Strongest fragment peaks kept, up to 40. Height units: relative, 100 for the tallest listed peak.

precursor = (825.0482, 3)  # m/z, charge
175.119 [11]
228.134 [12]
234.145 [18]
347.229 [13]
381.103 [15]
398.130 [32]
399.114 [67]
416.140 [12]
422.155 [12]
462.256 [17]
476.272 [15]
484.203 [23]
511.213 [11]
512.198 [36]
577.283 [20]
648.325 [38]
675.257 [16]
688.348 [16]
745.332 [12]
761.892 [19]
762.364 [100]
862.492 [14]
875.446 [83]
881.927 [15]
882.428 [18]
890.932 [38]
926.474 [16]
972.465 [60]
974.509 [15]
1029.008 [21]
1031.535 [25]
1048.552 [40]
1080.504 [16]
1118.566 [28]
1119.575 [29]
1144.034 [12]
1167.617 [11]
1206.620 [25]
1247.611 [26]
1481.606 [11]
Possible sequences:
1. EGN[Deamidated]DLYEEFKESGVINADDLSK | 0.60
2. EGNDLYEEFKESGVINADDLSK at M+1 | 0.30
The 1 Da shift has two readings: isotope or deamidation.
Observed mass: 2472.123 Da
Peaks accounted for, taking the likeliest candidate:
ion	m/z
int(IN)	228.134
y2	234.145
y3	347.229
b4-H2O	399.114
int(NADD)	416.140
int(YEE)	422.155
y4	462.256
b5-H2O	512.198
y5	577.283
y6	648.325
b6-H2O	675.257
y7-NH3	745.332
y14²⁺	761.892
y7	762.364
y8	875.446
y16-H2O²⁺	881.927
y16-NH3²⁺	882.428
y16²⁺	890.932
y17²⁺	972.465
y9	974.509
y18²⁺	1029.008
y10	1031.535
y11	1118.566
y11 isotope	1119.575
y20²⁺	1144.034
y12	1247.611
b13-H2O	1481.606

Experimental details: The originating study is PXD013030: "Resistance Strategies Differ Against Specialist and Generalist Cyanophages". Sample conditions: organism: Synechococcus; treatment: cyanophage infection. Digestion enzyme: trypsin. For these measurements the instrument was Q Exactive and fragmentation was done by HCD.